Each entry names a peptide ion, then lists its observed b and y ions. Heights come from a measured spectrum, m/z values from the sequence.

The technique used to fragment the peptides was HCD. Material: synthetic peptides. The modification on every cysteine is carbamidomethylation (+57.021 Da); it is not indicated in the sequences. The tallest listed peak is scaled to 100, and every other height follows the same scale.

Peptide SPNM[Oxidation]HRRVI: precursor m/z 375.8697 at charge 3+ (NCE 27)
132.102 5 y1
185.092 7 b2
340.719 9 y5(2+)
414.237 9 y6(2+)
471.259 100 y7(2+)
519.785 62 y8(2+)

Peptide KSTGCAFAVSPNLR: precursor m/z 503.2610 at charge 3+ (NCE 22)
175.119 1 y1
216.134 1 b2
250.153 24 y4(2+)
267.621 1 b5(2+)
288.203 1 y2
293.669 25 y5(2+)
303.139 6 b6(2+)
343.203 9 y6(2+)
374.203 1 b4
376.673 13 b7(2+)
378.722 3 y7(2+)
402.246 3 y3
412.192 23 b8(2+)
452.256 2 y8(2+)
461.726 9 b9(2+)
499.299 73 y4
505.242 15 b10(2+)
534.234 5 b5
586.331 100 y5
605.271 38 b6
685.399 51 y6
752.340 30 b7
756.436 32 y7
823.377 66 b8
903.505 3 y8
922.445 18 b9
1009.477 4 b10

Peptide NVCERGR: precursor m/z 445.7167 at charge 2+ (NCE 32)
175.119 100 y1
214.119 47 b2
232.140 30 y2
259.146 5 y4(2+)
339.161 23 y5(2+)
374.149 11 b3
388.242 21 y3
388.695 30 y6(2+)
503.192 5 b4
659.293 12 b5
677.315 43 y5
716.314 13 b6

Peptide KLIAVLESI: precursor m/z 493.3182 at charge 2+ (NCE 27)
132.102 48 y1
219.134 100 y2
242.186 3 b2
348.177 7 y3
355.270 13 b3
384.255 2 b7(2+)
426.307 10 b4
427.771 4 b8(2+)
461.261 10 y4
525.376 60 b5
560.329 2 y5
631.366 2 y6
638.460 38 b6
767.503 66 b7
854.535 39 b8

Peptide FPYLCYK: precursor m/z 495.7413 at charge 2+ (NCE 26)
147.113 1 y1
245.128 7 b2
310.176 2 y2
373.681 2 y5(2+)
408.192 2 b3
422.207 100 y6(2+)
470.207 6 y3
521.276 1 b4
583.291 12 y4
681.307 1 b5
746.354 30 y5
843.407 22 y6